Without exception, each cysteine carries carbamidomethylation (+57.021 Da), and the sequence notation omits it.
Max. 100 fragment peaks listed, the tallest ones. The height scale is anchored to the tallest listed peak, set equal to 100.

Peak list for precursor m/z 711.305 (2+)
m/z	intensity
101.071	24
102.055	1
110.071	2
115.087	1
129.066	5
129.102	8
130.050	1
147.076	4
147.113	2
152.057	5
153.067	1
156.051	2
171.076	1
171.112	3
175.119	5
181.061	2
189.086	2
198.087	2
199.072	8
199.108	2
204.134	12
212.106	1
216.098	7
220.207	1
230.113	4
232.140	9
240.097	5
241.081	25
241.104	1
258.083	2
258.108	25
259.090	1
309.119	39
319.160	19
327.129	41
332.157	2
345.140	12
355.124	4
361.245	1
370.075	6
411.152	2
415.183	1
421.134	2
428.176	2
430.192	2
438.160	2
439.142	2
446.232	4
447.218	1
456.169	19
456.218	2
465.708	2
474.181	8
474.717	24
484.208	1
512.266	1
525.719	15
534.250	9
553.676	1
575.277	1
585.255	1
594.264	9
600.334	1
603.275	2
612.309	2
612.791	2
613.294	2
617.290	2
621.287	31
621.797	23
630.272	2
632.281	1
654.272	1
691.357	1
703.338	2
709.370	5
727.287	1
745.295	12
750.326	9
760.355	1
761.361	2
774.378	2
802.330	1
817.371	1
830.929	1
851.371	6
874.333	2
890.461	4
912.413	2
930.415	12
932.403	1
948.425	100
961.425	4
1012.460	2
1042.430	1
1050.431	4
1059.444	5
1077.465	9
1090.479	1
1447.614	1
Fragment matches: 147.113 is y1, 204.134 is y2, 319.160 is y3, 447.218 is y4, 534.250 is y5, 621.287 is y6, 750.326 is y7, 851.371 is y8, 948.425 is y9, 474.717 is y9 2+, 1077.465 is y10, 345.140 is b3, 474.181 is b4, 129.102 is y1-H2O, 430.192 is y4-NH3, 930.415 is y9-H2O, 465.708 is y9-H2O 2+, 594.264 is y11-H2O 2+, 199.072 is b2-H2O, 327.129 is b3-H2O, 456.169 is b4-H2O, 654.272 is b6-H2O, 102.055 is a1, 189.086 is a2, 171.112 is PT-CO internal, 198.087 is SQ-H2O internal, 199.108 is PT internal, 216.098 is SQ internal, 230.113 is QE-CO internal, 240.097 is QE-H2O internal, 258.108 is QE internal, 415.183 is PTES internal, 630.272 is PTESSQ internal, 101.071 is Imm-Q
Hits:
1) ESQEPTESSQN[Deamidated]GK	0.95
2) EQSEPTESSQN[Deamidated]GK	0.05
The peaks leave doubt about the order of one residue pair.
Modifications: deamidation on N11
Theoretical neutral mass: 1420.5954 Da
Intensity explained: 63%
Protein: ADP-sugar pyrophosphatase (NUDT5, Q9UKK9)
Residues: 2-14

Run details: Origin (species): Homo sapiens. Conditions of this sample: extract: multidrug inhibitor bead kinase enrichment; method: 2 m monolithic silica-C18 column, Q Exactive. Protein digestion was performed with trypsin. For these spectra the fragmentation method was HCD.